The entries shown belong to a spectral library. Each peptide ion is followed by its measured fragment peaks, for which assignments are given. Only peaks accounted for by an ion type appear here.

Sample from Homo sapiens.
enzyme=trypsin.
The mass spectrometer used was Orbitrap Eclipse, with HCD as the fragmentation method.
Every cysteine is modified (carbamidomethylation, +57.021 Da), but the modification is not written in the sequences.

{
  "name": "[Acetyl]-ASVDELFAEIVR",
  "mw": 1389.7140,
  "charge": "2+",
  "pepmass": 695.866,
  "ms2": [[120.081,34,"imm F"],[173.092,34,"a2"],[175.119,23,"y1"],[183.076,82,"b2-18"],[201.087,62,"b2"],[245.076,13,"int DE"],[261.159,13,"int LF"],[282.146,20,"b3-18"],[358.161,11,"int DEL"],[387.272,10,"y3"],[415.183,24,"b4"],[516.310,11,"y4"],[544.225,22,"b5"],[587.350,53,"y5"],[734.420,89,"y6"],[847.512,54,"y7"],[976.540,52,"y8"],[1091.570,100,"y9"],[1190.647,31,"y10"],[1277.669,10,"y11"]]
}
Est. probability: 85%